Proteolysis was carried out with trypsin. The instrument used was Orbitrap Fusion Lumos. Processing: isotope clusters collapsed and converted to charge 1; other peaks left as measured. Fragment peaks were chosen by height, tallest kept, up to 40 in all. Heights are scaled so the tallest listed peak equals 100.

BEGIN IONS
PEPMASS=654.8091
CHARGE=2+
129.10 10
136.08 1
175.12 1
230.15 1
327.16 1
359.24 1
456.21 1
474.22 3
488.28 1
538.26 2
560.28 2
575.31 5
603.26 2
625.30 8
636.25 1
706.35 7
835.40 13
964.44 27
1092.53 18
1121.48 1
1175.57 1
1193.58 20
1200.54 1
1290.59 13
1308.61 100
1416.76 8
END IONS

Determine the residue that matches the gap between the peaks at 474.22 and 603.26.
Here the gap is 129.04, a match for glutamate (E) with its residue mass of 129.04.

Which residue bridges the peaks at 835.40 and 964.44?
gap=129.04; residue=glutamate (E); residue mass=129.04

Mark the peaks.
175.12,y1
230.15,int(TK)
327.16,b3-H2O
359.24,y3
456.21,b4-H2O
474.22,b4
488.28,y4
538.26,y9-NH3++
575.31,y5
603.26,b5
706.35,y6
835.40,y7
964.44,y8
1092.53,y9
1175.57,y10-H2O
1193.58,y10
1308.61,prec

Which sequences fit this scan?
1. DTKEEMSELAR [99%]

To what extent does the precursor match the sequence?
The calculated m/z comes out at 654.8086, for an error of +0.7 ppm.

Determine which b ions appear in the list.
b4 and b5.

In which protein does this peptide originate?
Unconventional myosin-XVIIIa (Myo18a, Q9JMH9), residues 1878 to 1888.